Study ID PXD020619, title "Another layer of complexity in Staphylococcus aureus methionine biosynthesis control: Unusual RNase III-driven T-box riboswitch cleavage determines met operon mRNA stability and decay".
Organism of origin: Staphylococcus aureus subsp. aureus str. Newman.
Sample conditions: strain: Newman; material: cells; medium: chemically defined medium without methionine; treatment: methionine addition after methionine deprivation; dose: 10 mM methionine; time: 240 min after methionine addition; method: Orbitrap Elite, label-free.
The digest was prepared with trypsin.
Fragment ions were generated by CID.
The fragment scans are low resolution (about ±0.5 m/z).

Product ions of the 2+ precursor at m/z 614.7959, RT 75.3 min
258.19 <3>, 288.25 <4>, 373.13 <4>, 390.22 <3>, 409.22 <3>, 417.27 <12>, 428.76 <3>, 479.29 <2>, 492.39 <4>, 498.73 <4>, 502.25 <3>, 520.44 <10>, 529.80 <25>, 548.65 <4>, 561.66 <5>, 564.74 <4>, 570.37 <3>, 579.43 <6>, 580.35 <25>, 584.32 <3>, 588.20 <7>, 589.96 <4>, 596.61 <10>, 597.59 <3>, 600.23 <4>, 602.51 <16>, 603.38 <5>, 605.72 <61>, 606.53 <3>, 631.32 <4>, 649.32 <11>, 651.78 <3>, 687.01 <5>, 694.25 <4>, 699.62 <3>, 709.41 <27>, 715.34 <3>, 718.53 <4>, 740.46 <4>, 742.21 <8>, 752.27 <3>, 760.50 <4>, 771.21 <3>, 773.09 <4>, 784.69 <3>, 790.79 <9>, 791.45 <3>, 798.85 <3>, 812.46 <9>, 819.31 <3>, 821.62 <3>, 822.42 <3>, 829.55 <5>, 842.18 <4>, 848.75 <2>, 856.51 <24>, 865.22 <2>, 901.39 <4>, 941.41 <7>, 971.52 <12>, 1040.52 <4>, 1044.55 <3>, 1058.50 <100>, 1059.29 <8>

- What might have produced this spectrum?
  1. AVSDFEYELR - high, 99%

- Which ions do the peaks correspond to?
  - 258.19: b3
- 288.25: y2
- 373.13: b4
- 417.27: y3
- 428.76: y6^2
- 502.25: b5-H2O
- 529.80: y8^2
- 580.35: y4
- 605.72: precursor-H2O^2
- 631.32: b6-H2O
- 649.32: b6
- 709.41: y5
- 812.46: b7
- 856.51: y6
- 941.41: b8
- 971.52: y7
- 1040.52: y8-H2O
- 1058.50: y8

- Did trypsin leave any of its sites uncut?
  It has none.

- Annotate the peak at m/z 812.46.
  The ion b7 gives the peak at m/z 812.46; it corresponds to the first 7 residues (AVSDFEY), charge 1+.

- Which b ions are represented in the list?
  b3, b4, b6, b7 and b8.

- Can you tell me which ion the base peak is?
  That peak, m/z 1058.50, is y8: the last 8 residues (SDFEYELR), charge 1+.